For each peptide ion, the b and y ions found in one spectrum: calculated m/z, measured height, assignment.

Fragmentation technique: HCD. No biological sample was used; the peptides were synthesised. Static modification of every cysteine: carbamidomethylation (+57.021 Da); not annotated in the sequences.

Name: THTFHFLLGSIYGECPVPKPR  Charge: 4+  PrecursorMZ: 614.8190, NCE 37
[
	175.12	22% <y1+>
	239.11	21% <b2+>
	249.16	13% <y4++>
	272.17	22% <y2+>
	312.65	29% <b5++>
	381.20	4% <b10+++>
	386.18	38% <b6++>
	400.27	6% <y3+>
	427.24	9% <y7++>
	442.72	19% <b7++>
	487.23	5% <b4+>
	491.76	5% <y8++>
	497.32	100% <y4+>
	499.27	7% <b8++>
	520.27	9% <y9++>
	527.78	9% <b9++>
	571.29	12% <b10++>
	596.39	8% <y5+>
	601.80	16% <y10++>
	624.29	38% <b5+>
	693.44	88% <y6+>
	730.37	9% <y13++>
	771.36	17% <b6+>
	853.47	27% <y7+>
	884.44	12% <b7+>
	982.51	10% <y8+>
	997.53	12% <b8+>
	1039.54	30% <y9+>
	1141.58	5% <b10+>
	1202.60	21% <y10+>
]

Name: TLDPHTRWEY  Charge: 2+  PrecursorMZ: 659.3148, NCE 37
[
	182.08	17% <y1+>
	215.14	24% <b2+>
	330.17	9% <b3+>
	446.21	42% <y6++>
	494.74	28% <y7++>
	497.20	2% <y3+>
	564.28	4% <b5+>
	653.30	12% <y4+>
	754.35	60% <y5+>
	891.41	47% <y6+>
	988.46	100% <y7+>
	1103.49	12% <y8+>
]

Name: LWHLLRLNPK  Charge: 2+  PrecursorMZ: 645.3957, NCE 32
[
	147.11	10% <y1+>
	244.17	35% <y2+>
	300.17	7% <b2+>
	358.21	4% <y3+>
	410.25	1% <b6++>
	437.23	36% <b3+>
	466.80	2% <b7++>
	471.29	3% <y4+>
	495.81	100% <y8++>
	523.82	9% <b8++>
	550.31	6% <b4+>
	572.34	3% <b9++>
	588.85	19% <y9++>
	627.39	8% <y5+>
	663.40	2% <b5+>
	740.48	33% <y6+>
	819.50	4% <b6+>
	853.56	41% <y7+>
	932.58	4% <b7+>
	990.62	41% <y8+>
	1046.63	33% <b8+>
]

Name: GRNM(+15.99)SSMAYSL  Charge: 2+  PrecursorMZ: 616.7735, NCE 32
[
	132.10	28% <y1+>
	219.13	80% <y2+>
	382.20	6% <y3+>
	390.66	5% <b7++>
	426.18	14% <b8++>
	551.23	4% <b10++>
	562.24	4% <b5+>
	649.27	8% <b6+>
	780.31	29% <b7+>
	851.35	100% <b8+>
	1014.41	56% <b9+>
	1101.45	9% <b10+>
]

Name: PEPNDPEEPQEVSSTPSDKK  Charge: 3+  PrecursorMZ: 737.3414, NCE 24
[
	147.11	2% <y1+>
	227.10	65% <b2+>
	275.21	8% <y2+>
	287.66	1% <y5++>
	324.16	1% <b3+>
	390.23	1% <y3+>
	425.22	5% <y8++>
	438.20	1% <b4+>
	474.75	5% <y9++>
	477.27	1% <y4+>
	539.27	2% <y10++>
	553.23	30% <b5+>
	574.32	10% <y5+>
	651.83	36% <y12++>
	675.37	4% <y6+>
	716.35	4% <y13++>
	762.40	7% <y7+>
	779.32	5% <b7+>
	780.87	1% <y14++>
	829.40	48% <y15++>
	849.43	21% <y8+>
	886.91	5% <y16++>
	908.36	23% <b8+>
	943.93	4% <y17++>
	948.50	8% <y9+>
	992.46	100% <y18++>
	1056.98	1% <y19++>
	1077.54	6% <y10+>
	1133.47	3% <b10+>
	1205.60	1% <y11+>
	1262.52	5% <b11+>
	1302.65	5% <y12+>
	1361.59	1% <b12+>
]

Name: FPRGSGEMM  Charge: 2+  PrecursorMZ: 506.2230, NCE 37
[
	150.06	49% <y1+>
	245.13	1% <b2+>
	281.10	8% <y2+>
	366.18	5% <b7++>
	401.23	5% <b3+>
	545.28	1% <b5+>
	602.30	13% <b6+>
	731.35	100% <b7+>
	767.32	1% <y7+>
	862.39	10% <b8+>
	864.37	5% <y8+>
]

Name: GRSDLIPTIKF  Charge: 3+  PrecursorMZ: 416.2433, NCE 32
[
	166.09	5% <y1+>
	214.13	2% <b2+>
	294.18	22% <y2+>
	301.16	1% <b3+>
	303.19	9% <y5++>
	407.27	4% <y3+>
	416.19	100% <b4+>
	508.31	4% <y4+>
	529.27	60% <b5+>
	605.37	14% <y5+>
	642.36	6% <b6+>
]

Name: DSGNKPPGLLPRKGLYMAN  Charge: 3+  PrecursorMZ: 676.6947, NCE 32
[
	133.06	75% <y1+>
	203.07	19% <b2+>
	204.10	39% <y2+>
	260.09	3% <b3+>
	335.14	10% <y3+>
	374.13	24% <b4+>
	377.18	2% <b8++>
	433.72	4% <b9++>
	490.26	2% <b10++>
	502.23	9% <b5+>
	599.28	8% <b6+>
	616.84	3% <b12++>
	638.37	10% <y11++>
	709.40	4% <b14++>
	715.40	24% <y13++>
	753.35	15% <b8+>
	763.93	100% <y14++>
	765.94	11% <b15++>
	827.98	6% <y15++>
	847.47	31% <b16++>
	866.44	35% <b9+>
	912.99	22% <b17++>
	913.51	22% <y17++>
	948.51	12% <b18++>
	979.52	9% <b10+>
	1049.56	14% <y9+>
]

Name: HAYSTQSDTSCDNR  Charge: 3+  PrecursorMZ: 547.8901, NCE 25
[
	209.10	20% <b2+>
	282.61	16% <y4++>
	289.16	25% <y2+>
	404.19	21% <y3+>
	496.21	23% <b9++>
	560.25	25% <b5+>
	564.22	50% <y4+>
	651.25	100% <y5+>
	688.30	44% <b6+>
	752.30	68% <y6+>
	775.34	17% <b7+>
	867.33	46% <y7+>
	954.36	69% <y8+>
]